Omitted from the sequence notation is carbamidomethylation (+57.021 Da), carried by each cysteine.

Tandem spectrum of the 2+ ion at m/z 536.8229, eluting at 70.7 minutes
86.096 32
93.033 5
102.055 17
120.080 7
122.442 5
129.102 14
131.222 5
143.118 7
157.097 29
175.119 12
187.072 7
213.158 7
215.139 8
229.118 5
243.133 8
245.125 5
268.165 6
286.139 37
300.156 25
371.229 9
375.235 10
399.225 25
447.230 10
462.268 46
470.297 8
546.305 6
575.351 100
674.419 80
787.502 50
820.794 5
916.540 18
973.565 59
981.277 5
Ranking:
1. VGELVLSLSR	0.99
Modifications: none
Theoretical neutral mass: 1071.6288 Da
Bonds covered: 8 of 9
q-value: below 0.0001
Protein: Peptidase, M28 family protein (TGME49_225850, S8F0T7)
Protein positions: 669-678
Neutral mass: 1071.631 Da
Peak annotations:
86.096 32 L/I immonium
93.033 5 ?
102.055 17 E immonium
120.080 7 ?
122.442 5 ?
129.102 14 a2
131.222 5 ?
143.118 7 ?
157.097 29 b2
175.119 12 y1
187.072 7 internal-GE
213.158 7 internal-LV
215.139 8 internal-EL-CO
229.118 5 ?
243.133 8 internal-EL
245.125 5 y2-NH3
268.165 6 ?
286.139 37 b3
300.156 25 internal-GEL
371.229 9 a4
375.235 10 y3
399.225 25 b4
447.230 10 ?
462.268 46 y4
470.297 8 ?
546.305 6 ?
575.351 100 y5
674.419 80 y6
787.502 50 y7
820.794 5 ?
916.540 18 y8
973.565 59 y9
981.277 5 ?

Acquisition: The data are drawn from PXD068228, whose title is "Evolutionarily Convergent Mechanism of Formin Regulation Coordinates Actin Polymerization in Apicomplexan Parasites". The sample was obtained from Toxoplasma gondii ME49. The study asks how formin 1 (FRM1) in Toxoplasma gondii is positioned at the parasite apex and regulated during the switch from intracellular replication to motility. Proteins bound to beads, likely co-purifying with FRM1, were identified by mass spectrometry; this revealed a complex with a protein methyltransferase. The protein sample was treated with trypsin for digestion. MS/MS acquired on Orbitrap Eclipse.